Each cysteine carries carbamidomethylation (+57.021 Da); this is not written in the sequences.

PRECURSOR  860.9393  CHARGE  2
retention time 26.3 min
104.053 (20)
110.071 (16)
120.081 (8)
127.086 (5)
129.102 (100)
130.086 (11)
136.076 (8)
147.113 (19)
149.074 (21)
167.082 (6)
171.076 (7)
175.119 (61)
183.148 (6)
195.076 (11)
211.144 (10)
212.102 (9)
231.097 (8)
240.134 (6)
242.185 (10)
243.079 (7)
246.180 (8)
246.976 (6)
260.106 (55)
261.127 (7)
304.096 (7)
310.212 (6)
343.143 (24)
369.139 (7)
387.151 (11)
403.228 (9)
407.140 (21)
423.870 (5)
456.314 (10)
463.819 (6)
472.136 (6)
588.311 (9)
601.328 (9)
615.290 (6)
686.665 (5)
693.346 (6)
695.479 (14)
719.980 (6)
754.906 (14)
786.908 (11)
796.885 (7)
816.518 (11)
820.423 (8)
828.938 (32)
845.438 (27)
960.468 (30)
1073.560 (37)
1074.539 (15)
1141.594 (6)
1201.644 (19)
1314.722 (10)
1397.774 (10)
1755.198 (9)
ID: MQM[+15.9949]LKLDKENAIDR [50%]; alternatively MQM[+15.9949]LKLDKENALDR [50%]
I/L variants: identical fragment masses.
Ion assignments, assuming the first:
104.053 (20) [M immonium]
110.071 (16) [unassigned]
120.081 (8) [unassigned]
127.086 (5) [unassigned]
129.102 (100) [unassigned]
130.086 (11) [unassigned]
136.076 (8) [unassigned]
147.113 (19) [unassigned]
149.074 (21) [unassigned]
167.082 (6) [unassigned]
171.076 (7) [unassigned]
175.119 (61) [y1]
183.148 (6) [unassigned]
195.076 (11) [unassigned]
211.144 (10) [unassigned]
212.102 (9) [unassigned]
231.097 (8) [unassigned]
240.134 (6) [unassigned]
242.185 (10) [unassigned]
243.079 (7) [b2-NH3]
246.180 (8) [unassigned]
246.976 (6) [unassigned]
260.106 (55) [b2]
261.127 (7) [unassigned]
304.096 (7) [unassigned]
310.212 (6) [unassigned]
343.143 (24) [b3-CH4SO]
369.139 (7) [unassigned]
387.151 (11) [unassigned]
403.228 (9) [y3]
407.140 (21) [b3]
423.870 (5) [unassigned]
456.314 (10) [unassigned]
463.819 (6) [unassigned]
472.136 (6) [unassigned]
588.311 (9) [y5]
601.328 (9) [y10 2+]
615.290 (6) [unassigned]
686.665 (5) [unassigned]
693.346 (6) [unassigned]
695.479 (14) [unassigned]
719.980 (6) [unassigned]
754.906 (14) [unassigned]
786.908 (11) [y13-NH3 2+]
796.885 (7) [unassigned]
816.518 (11) [unassigned]
820.423 (8) [unassigned]
828.938 (32) [parent-CH4SO 2+]
845.438 (27) [y7]
960.468 (30) [y8]
1073.560 (37) [y9]
1074.539 (15) [unassigned]
1141.594 (6) [unassigned]
1201.644 (19) [y10]
1314.722 (10) [y11]
1397.774 (10) [y12-CH4SO]
1755.198 (9) [unassigned]

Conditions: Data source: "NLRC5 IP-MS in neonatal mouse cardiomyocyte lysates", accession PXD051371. Sampled organism(s): Mus musculus. The sample was digested using trypsin. Instrument: Q Exactive HF (fragmentation by HCD).